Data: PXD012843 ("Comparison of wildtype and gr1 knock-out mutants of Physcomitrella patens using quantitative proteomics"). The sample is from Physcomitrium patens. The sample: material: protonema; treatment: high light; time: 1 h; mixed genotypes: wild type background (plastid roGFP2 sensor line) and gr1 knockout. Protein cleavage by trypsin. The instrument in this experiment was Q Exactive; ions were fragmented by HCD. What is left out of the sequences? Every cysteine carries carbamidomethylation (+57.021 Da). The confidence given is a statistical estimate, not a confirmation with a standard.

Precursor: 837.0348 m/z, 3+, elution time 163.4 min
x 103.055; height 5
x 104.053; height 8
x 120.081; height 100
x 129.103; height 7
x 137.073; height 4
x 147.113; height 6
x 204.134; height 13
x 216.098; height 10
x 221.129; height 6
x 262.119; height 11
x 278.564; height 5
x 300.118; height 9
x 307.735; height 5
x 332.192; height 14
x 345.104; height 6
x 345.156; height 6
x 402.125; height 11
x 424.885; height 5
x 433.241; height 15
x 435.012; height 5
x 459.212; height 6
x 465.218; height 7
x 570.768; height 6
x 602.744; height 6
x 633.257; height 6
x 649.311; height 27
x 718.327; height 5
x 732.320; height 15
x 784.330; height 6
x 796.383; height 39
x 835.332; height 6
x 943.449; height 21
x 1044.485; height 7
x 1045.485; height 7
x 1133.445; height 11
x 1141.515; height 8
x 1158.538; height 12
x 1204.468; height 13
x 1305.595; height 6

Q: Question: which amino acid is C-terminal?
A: Lysine, written K.

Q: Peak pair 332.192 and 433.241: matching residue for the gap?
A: The spacing of 101.049 matches threonine (T), whose residue mass is 101.048.

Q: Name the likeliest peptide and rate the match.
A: MPSDTTVGGGDDAFNTFFSETGAGK - 0.99

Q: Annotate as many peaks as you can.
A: 104.053 [imm M], 120.081 [imm F], 129.103 [y_1-H2O], 147.113 [y_1], 204.134 [y_2], 216.098 [int NT], 262.119 [int FN], 300.118 [int PSD], 332.192 [y_4], 345.104 [int GGDD], 433.241 [y_5], 570.768 [y_11-H2O 2+], 633.257 [b_6], 649.311 [y_7], 732.320 [b_7], 796.383 [y_8], 943.449 [y_9], 1044.485 [y_10], 1045.485 [y_10 isotope], 1133.445 [b_12], 1141.515 [y_11-NH3], 1158.538 [y_11], 1204.468 [b_13], 1305.595 [y_12]

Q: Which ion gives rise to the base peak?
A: The m/z 120.081 peak is imm F, meaning the immonium ion of phenylalanine.

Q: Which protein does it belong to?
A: Tubulin alpha chain (LOC112277403, A9TEQ9), residues 36 to 60; the same sequence is also encoded elsewhere (other genes: 1).

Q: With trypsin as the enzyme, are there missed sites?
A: There are none.

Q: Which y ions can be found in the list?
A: y1, y2, y4, y5, y7, y8, y9, y10, y11 and y12.